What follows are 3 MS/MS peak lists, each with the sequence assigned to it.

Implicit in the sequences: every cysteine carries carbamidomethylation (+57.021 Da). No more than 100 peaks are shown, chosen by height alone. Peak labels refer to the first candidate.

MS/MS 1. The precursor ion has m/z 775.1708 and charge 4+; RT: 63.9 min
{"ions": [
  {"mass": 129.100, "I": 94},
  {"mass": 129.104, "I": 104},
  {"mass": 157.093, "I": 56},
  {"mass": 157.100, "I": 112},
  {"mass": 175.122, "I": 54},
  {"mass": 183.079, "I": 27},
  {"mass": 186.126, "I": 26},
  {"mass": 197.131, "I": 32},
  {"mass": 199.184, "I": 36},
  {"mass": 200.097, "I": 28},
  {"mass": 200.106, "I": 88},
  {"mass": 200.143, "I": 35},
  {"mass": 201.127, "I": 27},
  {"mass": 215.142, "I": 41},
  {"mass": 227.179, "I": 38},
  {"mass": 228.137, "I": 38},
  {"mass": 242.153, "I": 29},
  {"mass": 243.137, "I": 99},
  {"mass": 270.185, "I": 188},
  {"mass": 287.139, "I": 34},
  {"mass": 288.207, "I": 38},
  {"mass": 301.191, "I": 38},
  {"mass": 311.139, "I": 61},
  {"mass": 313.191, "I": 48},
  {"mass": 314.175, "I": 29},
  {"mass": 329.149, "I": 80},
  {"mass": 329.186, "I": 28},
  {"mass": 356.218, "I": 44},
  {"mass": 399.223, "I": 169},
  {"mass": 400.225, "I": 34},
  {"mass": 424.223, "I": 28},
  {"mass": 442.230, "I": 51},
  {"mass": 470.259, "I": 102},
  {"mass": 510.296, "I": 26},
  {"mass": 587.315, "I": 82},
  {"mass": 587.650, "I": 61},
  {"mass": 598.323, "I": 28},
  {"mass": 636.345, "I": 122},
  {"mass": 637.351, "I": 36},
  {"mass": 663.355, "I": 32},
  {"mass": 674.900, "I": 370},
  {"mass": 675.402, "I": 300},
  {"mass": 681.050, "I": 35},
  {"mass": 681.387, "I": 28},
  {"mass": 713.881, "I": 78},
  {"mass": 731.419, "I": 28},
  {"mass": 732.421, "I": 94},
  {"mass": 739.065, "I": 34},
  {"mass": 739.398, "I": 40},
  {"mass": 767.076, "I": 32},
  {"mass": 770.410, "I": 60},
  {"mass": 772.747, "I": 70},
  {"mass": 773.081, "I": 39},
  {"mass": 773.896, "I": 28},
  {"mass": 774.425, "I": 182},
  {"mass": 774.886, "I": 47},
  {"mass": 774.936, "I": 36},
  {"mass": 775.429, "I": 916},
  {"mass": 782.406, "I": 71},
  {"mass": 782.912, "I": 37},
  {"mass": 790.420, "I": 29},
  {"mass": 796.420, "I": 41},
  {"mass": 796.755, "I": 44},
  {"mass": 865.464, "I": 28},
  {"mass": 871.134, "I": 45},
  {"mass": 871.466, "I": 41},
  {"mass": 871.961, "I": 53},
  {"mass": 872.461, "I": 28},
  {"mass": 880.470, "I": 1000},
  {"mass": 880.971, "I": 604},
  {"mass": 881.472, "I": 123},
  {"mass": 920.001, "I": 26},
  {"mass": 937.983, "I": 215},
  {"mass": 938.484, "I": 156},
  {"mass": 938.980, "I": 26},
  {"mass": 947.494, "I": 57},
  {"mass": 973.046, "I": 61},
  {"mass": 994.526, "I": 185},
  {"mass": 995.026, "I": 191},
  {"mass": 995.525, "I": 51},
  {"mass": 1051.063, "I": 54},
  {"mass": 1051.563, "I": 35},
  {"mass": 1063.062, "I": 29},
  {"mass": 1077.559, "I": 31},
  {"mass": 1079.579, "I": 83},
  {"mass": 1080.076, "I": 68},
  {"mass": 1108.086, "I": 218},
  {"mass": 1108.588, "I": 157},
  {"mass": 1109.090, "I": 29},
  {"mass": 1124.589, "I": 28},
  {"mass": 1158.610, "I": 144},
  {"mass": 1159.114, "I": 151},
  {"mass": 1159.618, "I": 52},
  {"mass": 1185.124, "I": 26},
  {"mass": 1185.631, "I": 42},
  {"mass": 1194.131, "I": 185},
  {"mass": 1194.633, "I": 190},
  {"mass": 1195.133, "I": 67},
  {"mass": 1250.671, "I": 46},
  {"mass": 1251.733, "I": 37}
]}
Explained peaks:
| m/z | ion |
|---|---|
| 175.122 | y1 |
| 636.345 | y5 |
| 947.494 | y8 |
| 713.881 | y12 2+ |
| 782.406 | y13 2+ |
| 880.470 | y15 2+ |
| 587.315 | y15 3+ |
| 937.983 | y16 2+ |
| 994.526 | y17 2+ |
| 663.355 | y17 3+ |
| 1051.063 | y18 2+ |
| 1079.579 | y19 2+ |
| 1108.086 | y20 2+ |
| 739.065 | y20 3+ |
| 1158.610 | y21 2+ |
| 772.747 | y21 3+ |
| 1194.131 | y22 2+ |
| 796.420 | y22 3+ |
| 1250.671 | y23 2+ |
| 157.100 | b1 |
| 270.185 | b2 |
| 399.223 | b3 |
| 470.259 | b4 |
| 598.323 | b5 |
| 1185.631 | y10-NH3 |
| 871.961 | y15-NH3 2+ |
| 1185.124 | y22-H2O 2+ |
| 865.464 | b8-H2O |
| 129.104 | a1 |
| 442.230 | internal LEAQ |
| 400.225 | b3 M+1 |
| 587.650 | y15 3+ M+1 |
| 637.351 | y5 M+1 |
| 739.398 | y20 3+ M+1 |
| 773.081 | y21 3+ M+1 |
| 782.912 | y13 2+ M+1 |
| 796.755 | y22 3+ M+1 |
| 872.461 | y15-NH3 2+ M+1 |
| 880.971 | y15 2+ M+1 |
| 881.472 | y15 2+ M+2 |
| 938.484 | y16 2+ M+1 |
| 938.980 | y16 2+ M+2 |
| 995.026 | y17 2+ M+1 |
| 995.525 | y17 2+ M+2 |
| 1051.563 | y18 2+ M+1 |
| 1080.076 | y19 2+ M+1 |
| 1108.588 | y20 2+ M+1 |
| 1109.090 | y20 2+ M+2 |
| 1159.114 | y21 2+ M+1 |
| 1159.618 | y21 2+ M+2 |
| 1194.633 | y22 2+ M+1 |
| 1195.133 | y22 2+ M+2 |
Call: [+43.0058]-LLEAQIATGGIIDPVHSHRVPVDVAYQR
Chance of being right: 0.99
Calculated monoisotopic mass: 3096.6469 Da
Bond coverage: 18 of 27

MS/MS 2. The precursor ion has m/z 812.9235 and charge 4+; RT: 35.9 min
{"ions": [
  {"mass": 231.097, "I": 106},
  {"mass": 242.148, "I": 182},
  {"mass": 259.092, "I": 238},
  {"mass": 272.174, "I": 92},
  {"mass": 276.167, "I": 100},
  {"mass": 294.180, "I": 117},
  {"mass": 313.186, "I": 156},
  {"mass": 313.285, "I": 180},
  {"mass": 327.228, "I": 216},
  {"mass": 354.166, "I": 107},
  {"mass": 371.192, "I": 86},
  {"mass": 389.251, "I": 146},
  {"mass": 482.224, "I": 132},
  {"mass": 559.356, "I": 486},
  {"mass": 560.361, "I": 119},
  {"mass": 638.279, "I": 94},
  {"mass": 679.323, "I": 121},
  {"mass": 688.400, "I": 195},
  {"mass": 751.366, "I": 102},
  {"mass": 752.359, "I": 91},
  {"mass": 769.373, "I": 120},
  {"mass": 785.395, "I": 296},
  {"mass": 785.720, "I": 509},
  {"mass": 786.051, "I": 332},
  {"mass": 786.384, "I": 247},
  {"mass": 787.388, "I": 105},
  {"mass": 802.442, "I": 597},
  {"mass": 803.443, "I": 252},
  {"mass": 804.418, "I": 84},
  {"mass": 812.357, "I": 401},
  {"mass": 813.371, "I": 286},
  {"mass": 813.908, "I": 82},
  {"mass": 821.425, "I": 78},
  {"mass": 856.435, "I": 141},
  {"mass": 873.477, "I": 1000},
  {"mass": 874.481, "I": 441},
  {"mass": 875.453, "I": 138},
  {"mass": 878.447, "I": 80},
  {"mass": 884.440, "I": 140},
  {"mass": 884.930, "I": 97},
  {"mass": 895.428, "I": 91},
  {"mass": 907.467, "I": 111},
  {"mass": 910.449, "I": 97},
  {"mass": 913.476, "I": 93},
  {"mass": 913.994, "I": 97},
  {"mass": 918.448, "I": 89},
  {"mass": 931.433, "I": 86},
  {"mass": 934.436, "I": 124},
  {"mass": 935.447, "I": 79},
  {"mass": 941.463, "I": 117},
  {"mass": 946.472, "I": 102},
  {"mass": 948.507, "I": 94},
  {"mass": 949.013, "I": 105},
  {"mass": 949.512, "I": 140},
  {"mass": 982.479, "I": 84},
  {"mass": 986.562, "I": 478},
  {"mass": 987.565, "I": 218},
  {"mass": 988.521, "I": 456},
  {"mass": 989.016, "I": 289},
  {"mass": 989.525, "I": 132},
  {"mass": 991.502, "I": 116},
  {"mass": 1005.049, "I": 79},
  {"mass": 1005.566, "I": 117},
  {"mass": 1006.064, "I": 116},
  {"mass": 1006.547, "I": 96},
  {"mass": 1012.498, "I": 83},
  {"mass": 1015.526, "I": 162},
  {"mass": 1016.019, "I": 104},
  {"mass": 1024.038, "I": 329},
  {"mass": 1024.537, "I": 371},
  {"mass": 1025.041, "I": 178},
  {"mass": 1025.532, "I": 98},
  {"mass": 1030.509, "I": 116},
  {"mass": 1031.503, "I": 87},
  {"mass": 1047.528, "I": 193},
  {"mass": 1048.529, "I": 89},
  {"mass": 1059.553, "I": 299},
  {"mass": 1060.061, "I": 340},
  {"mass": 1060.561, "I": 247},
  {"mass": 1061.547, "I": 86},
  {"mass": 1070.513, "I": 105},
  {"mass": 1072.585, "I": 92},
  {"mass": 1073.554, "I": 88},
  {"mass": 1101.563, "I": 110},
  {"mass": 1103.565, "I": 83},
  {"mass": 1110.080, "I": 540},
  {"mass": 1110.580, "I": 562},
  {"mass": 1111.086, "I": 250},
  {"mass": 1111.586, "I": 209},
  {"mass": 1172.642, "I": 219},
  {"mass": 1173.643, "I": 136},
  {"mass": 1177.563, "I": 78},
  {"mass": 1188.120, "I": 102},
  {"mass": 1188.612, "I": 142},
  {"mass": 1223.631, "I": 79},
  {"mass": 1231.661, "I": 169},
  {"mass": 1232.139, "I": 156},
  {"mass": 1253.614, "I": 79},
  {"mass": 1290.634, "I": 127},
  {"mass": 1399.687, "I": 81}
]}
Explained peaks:
| m/z | ion |
|---|---|
| 276.167 | y2 |
| 389.251 | y3 |
| 559.356 | y5 |
| 688.400 | y6 |
| 802.442 | y7 |
| 873.477 | y8 |
| 986.562 | y9 |
| 1172.642 | y10 |
| 988.521 | y16 2+ |
| 1024.038 | y17 2+ |
| 1059.553 | y18 2+ |
| 1110.080 | y19 2+ |
| 1188.120 | y21 2+ |
| 821.425 | y22 3+ |
| 259.092 | b2 |
| 931.433 | b9 |
| 1030.509 | b10 |
| 918.448 | b17 2+ |
| 982.479 | b18 2+ |
| 1015.526 | y17-NH3 2+ |
| 1101.563 | y19-NH3 2+ |
| 354.166 | b3-H2O |
| 482.224 | b4-H2O |
| 769.373 | b7-H2O |
| 1012.498 | b10-H2O |
| 231.097 | a2 |
| 242.148 | internal IQ |
| 371.192 | internal EIQ |
| 560.361 | y5 M+1 |
| 803.443 | y7 M+1 |
| 874.481 | y8 M+1 |
| 987.565 | y9 M+1 |
| 989.016 | y16 2+ M+1 |
| 989.525 | y16 2+ M+2 |
| 1016.019 | y17-NH3 2+ M+1 |
| 1024.537 | y17 2+ M+1 |
| 1025.041 | y17 2+ M+2 |
| 1031.503 | b10 M+1 |
| 1060.061 | y18 2+ M+1 |
| 1060.561 | y18 2+ M+2 |
| 1110.580 | y19 2+ M+1 |
| 1111.086 | y19 2+ M+2 |
| 1111.586 | y19 2+ M+3 |
| 1173.643 | y10 M+1 |
| 1188.612 | y21 2+ M+1 |
Call: EEIQSSISGVTAAYNREQLWLANEGLITR
Chance of being right: 0.99
Calculated monoisotopic mass: 3247.6473 Da
Bond coverage: 18 of 28

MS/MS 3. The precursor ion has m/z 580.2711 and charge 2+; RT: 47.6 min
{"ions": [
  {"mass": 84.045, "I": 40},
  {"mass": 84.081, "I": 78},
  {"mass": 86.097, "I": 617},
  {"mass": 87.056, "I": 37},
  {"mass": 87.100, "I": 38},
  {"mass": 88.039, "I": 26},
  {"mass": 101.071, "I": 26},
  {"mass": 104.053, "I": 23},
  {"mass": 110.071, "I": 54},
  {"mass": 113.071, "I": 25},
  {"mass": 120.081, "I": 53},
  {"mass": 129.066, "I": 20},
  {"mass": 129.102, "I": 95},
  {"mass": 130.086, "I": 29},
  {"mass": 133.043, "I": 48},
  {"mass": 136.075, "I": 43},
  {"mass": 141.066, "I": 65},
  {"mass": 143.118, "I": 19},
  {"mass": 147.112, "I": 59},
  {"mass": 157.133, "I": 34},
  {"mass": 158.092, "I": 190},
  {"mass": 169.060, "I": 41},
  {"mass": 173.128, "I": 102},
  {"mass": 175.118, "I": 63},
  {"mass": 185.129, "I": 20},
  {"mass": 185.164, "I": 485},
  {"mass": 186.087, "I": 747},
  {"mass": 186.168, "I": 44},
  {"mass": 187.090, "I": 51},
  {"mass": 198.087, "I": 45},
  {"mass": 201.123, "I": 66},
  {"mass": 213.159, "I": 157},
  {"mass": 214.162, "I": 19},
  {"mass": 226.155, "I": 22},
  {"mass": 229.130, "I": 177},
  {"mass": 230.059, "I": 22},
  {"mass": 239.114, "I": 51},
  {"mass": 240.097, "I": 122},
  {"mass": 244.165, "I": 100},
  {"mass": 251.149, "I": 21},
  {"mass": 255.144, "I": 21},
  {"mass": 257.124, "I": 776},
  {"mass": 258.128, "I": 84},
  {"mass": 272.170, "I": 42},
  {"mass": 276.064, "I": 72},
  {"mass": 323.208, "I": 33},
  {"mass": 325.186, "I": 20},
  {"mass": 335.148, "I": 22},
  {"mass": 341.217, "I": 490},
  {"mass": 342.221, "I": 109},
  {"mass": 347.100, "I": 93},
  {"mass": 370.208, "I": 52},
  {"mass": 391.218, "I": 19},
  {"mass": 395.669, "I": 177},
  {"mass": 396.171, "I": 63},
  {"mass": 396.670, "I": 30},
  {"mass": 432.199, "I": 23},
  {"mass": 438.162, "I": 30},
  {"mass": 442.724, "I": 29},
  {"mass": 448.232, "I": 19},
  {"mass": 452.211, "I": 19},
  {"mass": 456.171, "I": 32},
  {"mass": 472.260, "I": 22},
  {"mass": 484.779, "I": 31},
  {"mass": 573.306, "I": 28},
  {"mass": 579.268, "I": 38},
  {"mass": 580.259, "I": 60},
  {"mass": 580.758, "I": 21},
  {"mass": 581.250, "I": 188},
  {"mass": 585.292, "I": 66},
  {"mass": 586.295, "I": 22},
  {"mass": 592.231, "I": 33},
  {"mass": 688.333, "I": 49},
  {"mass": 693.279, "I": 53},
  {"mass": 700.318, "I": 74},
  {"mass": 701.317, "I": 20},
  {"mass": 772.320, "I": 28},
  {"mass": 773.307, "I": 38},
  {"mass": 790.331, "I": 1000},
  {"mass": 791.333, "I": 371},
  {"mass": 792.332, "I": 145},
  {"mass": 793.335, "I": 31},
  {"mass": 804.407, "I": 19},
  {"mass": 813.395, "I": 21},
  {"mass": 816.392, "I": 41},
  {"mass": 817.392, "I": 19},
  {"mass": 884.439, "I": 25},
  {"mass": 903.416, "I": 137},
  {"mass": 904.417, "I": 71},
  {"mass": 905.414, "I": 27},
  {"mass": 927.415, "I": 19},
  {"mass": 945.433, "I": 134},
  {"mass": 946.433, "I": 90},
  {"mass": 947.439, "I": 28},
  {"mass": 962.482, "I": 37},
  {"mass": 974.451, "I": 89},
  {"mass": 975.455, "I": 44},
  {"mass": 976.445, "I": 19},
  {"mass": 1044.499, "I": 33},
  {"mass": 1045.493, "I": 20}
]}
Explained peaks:
| m/z | ion |
|---|---|
| 175.118 | y1 |
| 272.170 | y2 |
| 432.199 | y3 |
| 592.231 | y4 |
| 693.279 | y5 |
| 790.331 | y6 |
| 395.669 | y6 2+ |
| 903.416 | y7 |
| 452.211 | y7 2+ |
| 974.451 | y8 |
| 186.087 | b2 |
| 257.124 | b3 |
| 370.208 | b4 |
| 255.144 | y2-NH3 |
| 772.320 | y6-H2O |
| 773.307 | y6-NH3 |
| 169.060 | b2-NH3 |
| 239.114 | b3-H2O |
| 240.097 | b3-NH3 |
| 87.056 | a1 |
| 158.092 | a2 |
| 229.130 | a3 |
| 157.133 | internal AL-CO |
| 185.129 | internal AL |
| 86.097 | Imm-L/I |
| 133.043 | Imm-C(cam) |
| 87.100 | Imm-L/I M+1 |
| 187.090 | b2 M+1 |
| 258.128 | b3 M+1 |
| 396.171 | y6 2+ M+1 |
| 396.670 | y6 2+ M+2 |
| 791.333 | y6 M+1 |
| 792.332 | y6 M+2 |
| 793.335 | y6 M+3 |
| 904.417 | y7 M+1 |
| 905.414 | y7 M+2 |
| 975.455 | y8 M+1 |
Call: NAALPTCCPR
Chance of being right: 0.99
Calculated monoisotopic mass: 1158.5274 Da
Bond coverage: 8 of 9

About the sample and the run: The sample was sourced from Homo sapiens. Digested with trypsin. Fragmented by HCD.